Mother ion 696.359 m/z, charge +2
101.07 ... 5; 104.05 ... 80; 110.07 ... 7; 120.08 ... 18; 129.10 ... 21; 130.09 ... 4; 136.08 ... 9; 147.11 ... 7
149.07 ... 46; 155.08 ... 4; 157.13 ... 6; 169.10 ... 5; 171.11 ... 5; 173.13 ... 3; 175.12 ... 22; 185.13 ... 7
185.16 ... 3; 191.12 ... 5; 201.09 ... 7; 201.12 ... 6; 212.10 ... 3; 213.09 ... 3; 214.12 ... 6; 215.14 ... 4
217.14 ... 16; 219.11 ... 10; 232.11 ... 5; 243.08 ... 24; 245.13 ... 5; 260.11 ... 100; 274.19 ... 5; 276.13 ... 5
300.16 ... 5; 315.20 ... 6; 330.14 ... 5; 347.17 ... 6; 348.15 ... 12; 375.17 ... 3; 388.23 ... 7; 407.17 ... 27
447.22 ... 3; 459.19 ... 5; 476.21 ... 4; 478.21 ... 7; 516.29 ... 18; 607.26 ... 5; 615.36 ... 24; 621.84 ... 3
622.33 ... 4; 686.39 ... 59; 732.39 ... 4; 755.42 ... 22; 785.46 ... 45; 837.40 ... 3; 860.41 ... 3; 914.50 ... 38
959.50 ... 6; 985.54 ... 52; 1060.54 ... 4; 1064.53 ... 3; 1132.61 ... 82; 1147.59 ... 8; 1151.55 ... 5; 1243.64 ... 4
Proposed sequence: MQFAEVAVQNVR 99%
Modifications: none
Share of listed intensity explained: 75%
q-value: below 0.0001
Protein: Chromosome segregation protein SMC (MXAN_3550, Q1D6I0)
Residues: 1-12
Neutral mass: 1390.703 Da
Stretches of unproven order: M1-Q2
Labelled peaks:
260.11,b2
1132.61,y10
104.05,imm. M
686.39,y6
985.54,y9
785.46,y7
914.50,y8
407.17,b3
243.08,b2-NH3
615.36,y5
175.12,y1
516.29,y4
120.08,imm. F
348.15,internal FAE
219.11,internal FA
388.23,y3
201.09,internal AE
478.21,b4
214.12,internal NV
347.17,internal QFA
276.13,internal QF
330.14,internal FAE-H2O
101.07,imm. Q
232.11,a2
607.26,b5
191.12,internal FA-CO
274.19,y2
171.11,internal VA
300.16,internal AEV
622.33,y11-H2O(2+)+i
1243.64,y11-NH3
476.21,internal QFAE
621.84,y11-H2O(2+)
447.22,internal FAEV

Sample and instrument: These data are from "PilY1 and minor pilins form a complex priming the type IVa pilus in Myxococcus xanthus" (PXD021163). The sample comes from Myxococcus xanthus DK 1622. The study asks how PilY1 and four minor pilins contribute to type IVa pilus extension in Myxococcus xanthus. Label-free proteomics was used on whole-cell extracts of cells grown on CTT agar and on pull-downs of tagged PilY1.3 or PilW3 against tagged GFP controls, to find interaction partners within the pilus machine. Sample details: strain: DK1622 derivative. Peptides were produced with trypsin as the protease. Instrument | Q Exactive.